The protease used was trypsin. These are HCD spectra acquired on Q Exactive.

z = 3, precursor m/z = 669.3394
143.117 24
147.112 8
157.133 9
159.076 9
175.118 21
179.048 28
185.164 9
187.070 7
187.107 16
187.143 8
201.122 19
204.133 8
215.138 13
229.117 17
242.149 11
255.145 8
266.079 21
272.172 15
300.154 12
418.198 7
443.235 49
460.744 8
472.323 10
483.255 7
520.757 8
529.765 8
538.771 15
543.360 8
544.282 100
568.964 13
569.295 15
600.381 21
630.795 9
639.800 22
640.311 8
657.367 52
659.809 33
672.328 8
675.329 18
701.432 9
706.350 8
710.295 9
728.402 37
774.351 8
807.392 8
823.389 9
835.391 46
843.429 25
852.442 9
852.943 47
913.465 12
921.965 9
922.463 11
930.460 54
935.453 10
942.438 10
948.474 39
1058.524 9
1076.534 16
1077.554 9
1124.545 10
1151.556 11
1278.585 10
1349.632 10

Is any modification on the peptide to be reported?
Modifications to report: none.

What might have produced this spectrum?
* YGTDRLEIQSDALTGNPR, probability 99%

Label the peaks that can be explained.
y1 (175.12), y2 (272.17), y4 (443.24), y5 (544.28), y6 (657.37), y7 (728.40), y8 (843.43), y9 (930.46), y10 (1058.52), y10++ (529.77), y17++ (921.97), b6 (706.35), b7 (835.39), b7++ (418.20), b8 (948.47), b9 (1076.53), b9++ (538.77), b11 (1278.59), b11++ (639.80), b12 (1349.63), y2-NH3 (255.15), y10-H2O++ (520.76), b11-H2O++ (630.80), a7 (807.39), GT internal (159.08), DA internal (187.07), LT-CO internal (187.14), LT internal (215.14), IQ internal (242.15), DAL internal (300.15), y17++ 13C (922.46)

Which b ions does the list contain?
b6, b7, b8, b9, b11 and b12.

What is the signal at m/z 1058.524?
Assignment for m/z 1058.524: y10, i.e. the last 10 residues (QSDALTGNPR), charge 1+.

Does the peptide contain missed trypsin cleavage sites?
1, on the C-terminal side of R5.

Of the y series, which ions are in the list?
y1, y2, y4, y5, y6, y7, y8, y9, y10 and y17.